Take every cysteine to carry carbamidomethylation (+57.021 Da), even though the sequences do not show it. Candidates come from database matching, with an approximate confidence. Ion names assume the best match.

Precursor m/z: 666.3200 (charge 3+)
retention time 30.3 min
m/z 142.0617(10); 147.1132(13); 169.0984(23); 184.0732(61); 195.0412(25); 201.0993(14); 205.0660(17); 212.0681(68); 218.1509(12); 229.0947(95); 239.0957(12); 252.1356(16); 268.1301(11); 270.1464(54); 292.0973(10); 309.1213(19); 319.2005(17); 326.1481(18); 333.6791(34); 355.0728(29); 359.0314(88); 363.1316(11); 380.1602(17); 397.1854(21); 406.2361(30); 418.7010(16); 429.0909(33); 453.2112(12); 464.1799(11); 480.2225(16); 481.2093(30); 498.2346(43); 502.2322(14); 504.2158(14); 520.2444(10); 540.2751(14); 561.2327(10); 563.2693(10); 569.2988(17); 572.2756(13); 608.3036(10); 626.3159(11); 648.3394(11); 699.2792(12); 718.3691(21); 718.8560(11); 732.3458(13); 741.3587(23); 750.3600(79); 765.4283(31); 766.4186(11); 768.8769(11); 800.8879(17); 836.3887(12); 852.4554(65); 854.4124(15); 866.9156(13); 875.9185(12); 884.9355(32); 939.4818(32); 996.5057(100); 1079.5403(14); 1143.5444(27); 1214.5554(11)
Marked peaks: 147.1132 y1; 169.0984 internal PA; 201.0993 a2; 205.0660 internal M[Oxidation]G; 212.0681 b2-NH3; 218.1509 y2; 229.0947 b2; 252.1356 internal PAT-H2O; 270.1464 internal PAT; 292.0973 internal M[Oxidation]GS; 309.1213 b3-NH3; 319.2005 y3; 326.1481 b3; 333.6791 y6^2; 380.1602 b4-NH3; 397.1854 b4; 406.2361 y4; 480.2225 b5-H2O; 481.2093 b5-NH3; 498.2346 b5; 504.2158 internal PSTAM[Oxidation]; 520.2444 internal PYSTA; 540.2751 y11-CH4SO^2; 563.2693 y11-H2O^2; 569.2988 y5; 572.2756 y11^2; 648.3394 y6-H2O; 741.3587 y15-H2O^2; 750.3600 y15^2; 765.4283 y7; 800.8879 y16^2; 852.4554 y8; 854.4124 b9; 875.9185 y18-H2O^2; 884.9355 y18^2; 939.4818 y9; 996.5057 y10; 1079.5403 y11-CH4SO; 1143.5444 y11
Ranking: {"NNPATPSTAM[Oxidation]GSSVPYSTAK": "firm"}
Precursor error: +8.7 ppm
Matched intensity: 70%
Cleavages seen: 15 of 19
Protein: Nuclear pore complex protein Nup214 (NUP214, P35658)
Protein positions: 1130-1149
Order not shown by the fragments: P6-A9

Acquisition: The sample analysed here came from Homo sapiens. The proteins were cleaved with trypsin. Fragmentation by HCD.